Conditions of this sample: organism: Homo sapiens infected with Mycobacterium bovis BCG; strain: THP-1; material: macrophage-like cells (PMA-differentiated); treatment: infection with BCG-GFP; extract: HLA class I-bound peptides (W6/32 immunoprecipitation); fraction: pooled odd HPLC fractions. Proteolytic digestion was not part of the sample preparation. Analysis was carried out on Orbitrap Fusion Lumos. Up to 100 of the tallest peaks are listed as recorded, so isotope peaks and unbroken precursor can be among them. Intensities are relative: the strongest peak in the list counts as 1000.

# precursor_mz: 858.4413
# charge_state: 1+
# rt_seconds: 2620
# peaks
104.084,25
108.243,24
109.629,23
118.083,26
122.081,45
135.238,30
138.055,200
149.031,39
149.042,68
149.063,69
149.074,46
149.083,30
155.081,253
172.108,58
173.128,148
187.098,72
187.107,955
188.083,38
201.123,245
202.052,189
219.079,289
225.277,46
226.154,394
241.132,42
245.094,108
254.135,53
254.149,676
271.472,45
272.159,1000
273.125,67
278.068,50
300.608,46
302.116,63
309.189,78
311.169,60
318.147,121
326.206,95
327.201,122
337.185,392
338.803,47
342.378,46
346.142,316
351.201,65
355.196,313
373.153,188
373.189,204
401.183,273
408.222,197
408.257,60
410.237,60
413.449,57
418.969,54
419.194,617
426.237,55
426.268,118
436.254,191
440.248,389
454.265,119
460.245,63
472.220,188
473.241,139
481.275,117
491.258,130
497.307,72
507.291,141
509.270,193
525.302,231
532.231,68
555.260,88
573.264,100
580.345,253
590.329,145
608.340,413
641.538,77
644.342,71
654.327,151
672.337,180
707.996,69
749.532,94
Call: TVAM(ox)PGVPA
Confidence: 0.98
Chemical formula: C37H63N9O12S | Theoretical neutral mass: 857.4317 Da | Precursor mass error: +2.7 ppm | Matched intensity: 49% | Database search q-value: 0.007 | Protein match: Large proline-rich protein BAG6 (BAG6, P46379)
Marked peaks: 187.11 = y2 +PA; 440.25 = y5 +PGV; 201.12 = b2 +TV; 272.16 = b3 +A; 419.19 = b4 +M(ox); 573.26 = b6 +PG; 672.34 = b7 +V; 355.20 = b4-CH4SO; 401.18 = b4-H2O; 509.27 = b6-CH4SO; 555.26 = b6-H2O; 608.34 = b7-CH4SO; 654.33 = b7-H2O; 173.13 = a2; 644.34 = a7; 254.15 = internal-PGV; 302.12 = internal-M(ox)PG; 318.15 = internal-VAM(ox); 351.20 = internal-PGVP; 373.15 = internal-AM(ox)PG